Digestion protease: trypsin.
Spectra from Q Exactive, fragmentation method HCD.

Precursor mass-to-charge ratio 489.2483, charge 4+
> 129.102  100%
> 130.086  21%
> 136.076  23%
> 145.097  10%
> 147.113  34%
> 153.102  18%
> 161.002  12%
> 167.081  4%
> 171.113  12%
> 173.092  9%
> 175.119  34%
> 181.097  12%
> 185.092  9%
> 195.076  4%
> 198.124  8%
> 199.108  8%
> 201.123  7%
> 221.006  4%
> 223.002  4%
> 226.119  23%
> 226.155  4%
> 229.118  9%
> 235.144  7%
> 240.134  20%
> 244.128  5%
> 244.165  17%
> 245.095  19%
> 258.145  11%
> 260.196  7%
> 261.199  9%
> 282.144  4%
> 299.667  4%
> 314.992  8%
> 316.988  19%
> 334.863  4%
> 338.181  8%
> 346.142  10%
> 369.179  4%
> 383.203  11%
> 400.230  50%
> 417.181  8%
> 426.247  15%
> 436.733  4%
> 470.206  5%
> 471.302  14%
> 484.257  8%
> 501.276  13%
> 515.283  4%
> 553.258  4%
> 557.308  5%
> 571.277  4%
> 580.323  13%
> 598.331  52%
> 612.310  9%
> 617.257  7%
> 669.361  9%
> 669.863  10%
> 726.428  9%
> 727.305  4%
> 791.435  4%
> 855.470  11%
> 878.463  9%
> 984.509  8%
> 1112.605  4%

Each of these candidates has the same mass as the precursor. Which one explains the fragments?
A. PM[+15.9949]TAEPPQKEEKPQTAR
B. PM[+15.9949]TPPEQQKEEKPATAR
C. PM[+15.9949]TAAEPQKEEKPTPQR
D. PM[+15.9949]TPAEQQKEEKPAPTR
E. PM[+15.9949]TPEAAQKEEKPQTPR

C, i.e. PM[+15.9949]TAAEPQKEEKPTPQR. Matching the b and y ions to the spectrum gives 4 for A, 5 for B, 14 for C, 3 for D and 10 for E.

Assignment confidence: secure
Peak annotations:
175.119,y(1) +R
400.230,y(3) +PQ
501.276,y(4) +T
598.331,y(5) +P
299.667,y(5)²⁺
726.428,y(6) +K
855.470,y(7) +E
984.509,y(8) +E
1112.605,y(9) +K
669.361,y(11)²⁺ +PQ
245.095,b(2) +PM[+15.9949]
346.142,b(3) +T
417.181,b(4) +A
617.257,b(6) +AE
383.203,y(3)-NH3
484.257,y(4)-NH3
580.323,y(5)-H2O
181.097,b(2)-CH4SO
282.144,b(3)-CH4SO
470.206,b(5)-H2O
553.258,b(6)-CH4SO
226.119,int(TAA-H2O)
244.128,int(TAA)
369.179,int(AAEP)
515.283,int(KEEK)
669.863,y(11)²⁺ isotope